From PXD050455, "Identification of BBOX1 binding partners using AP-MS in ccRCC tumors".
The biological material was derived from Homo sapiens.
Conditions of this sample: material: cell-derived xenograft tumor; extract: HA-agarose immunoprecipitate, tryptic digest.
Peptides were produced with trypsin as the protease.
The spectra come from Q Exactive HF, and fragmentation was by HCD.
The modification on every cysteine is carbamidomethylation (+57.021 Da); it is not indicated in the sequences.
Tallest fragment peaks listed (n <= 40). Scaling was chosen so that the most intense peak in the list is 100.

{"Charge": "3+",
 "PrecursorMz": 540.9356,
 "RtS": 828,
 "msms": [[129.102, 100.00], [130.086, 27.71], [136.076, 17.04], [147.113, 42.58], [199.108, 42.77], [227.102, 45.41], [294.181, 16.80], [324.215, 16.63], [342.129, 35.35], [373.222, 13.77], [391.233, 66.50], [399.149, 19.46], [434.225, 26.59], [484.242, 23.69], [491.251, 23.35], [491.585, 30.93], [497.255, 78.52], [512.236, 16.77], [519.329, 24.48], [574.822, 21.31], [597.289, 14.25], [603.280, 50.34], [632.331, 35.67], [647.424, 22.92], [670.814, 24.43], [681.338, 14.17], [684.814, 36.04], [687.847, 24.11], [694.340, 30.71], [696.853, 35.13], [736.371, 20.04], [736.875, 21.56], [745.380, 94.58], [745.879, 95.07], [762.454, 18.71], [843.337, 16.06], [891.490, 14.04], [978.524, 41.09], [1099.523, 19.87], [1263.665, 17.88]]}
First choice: unidentified